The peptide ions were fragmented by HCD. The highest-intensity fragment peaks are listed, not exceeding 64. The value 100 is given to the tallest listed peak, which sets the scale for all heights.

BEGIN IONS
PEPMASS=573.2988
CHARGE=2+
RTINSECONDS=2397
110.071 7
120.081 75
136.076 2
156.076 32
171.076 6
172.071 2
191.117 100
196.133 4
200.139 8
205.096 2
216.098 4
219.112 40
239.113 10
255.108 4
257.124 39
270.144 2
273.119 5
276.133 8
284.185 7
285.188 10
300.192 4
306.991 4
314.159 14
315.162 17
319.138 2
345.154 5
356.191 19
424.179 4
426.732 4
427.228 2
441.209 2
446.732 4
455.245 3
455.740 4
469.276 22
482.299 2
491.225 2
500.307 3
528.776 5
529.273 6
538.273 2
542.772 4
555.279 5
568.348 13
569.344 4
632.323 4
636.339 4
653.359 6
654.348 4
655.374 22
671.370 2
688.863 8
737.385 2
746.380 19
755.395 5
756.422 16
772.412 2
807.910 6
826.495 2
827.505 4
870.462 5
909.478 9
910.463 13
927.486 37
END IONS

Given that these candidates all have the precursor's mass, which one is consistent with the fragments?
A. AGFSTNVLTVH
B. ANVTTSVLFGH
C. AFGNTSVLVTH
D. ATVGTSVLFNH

Answer: C
Per candidate, the matched b and y ions number 6 for A, 1 for B, 12 for C and 1 for D.

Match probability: 99%
Identified fragments: 110.07 -> H immonium | 120.08 -> F immonium | 156.08 -> y1 | 172.07 -> int. GN | 191.12 -> a2 | 205.10 -> int. FG | 216.10 -> int. NT | 219.11 -> b2 | 239.11 -> y2-18 | 255.11 -> int. GNT-18 | 257.12 -> y2 | 273.12 -> int. GNT | 276.13 -> b3 | 300.19 -> int. SVL | 319.14 -> int. FGN | 356.19 -> y3 | 426.73 -> y8-18^2+ | 455.25 -> y9-18^2+ | 469.28 -> y4 | 491.23 -> b5 | 528.78 -> y10-18^2+ | 529.27 -> y10-17^2+ | 568.35 -> y5 | 655.37 -> y6 | 756.42 -> y7 | 870.46 -> y8 | 909.48 -> y9-18 | 910.46 -> y9-17 | 927.49 -> y9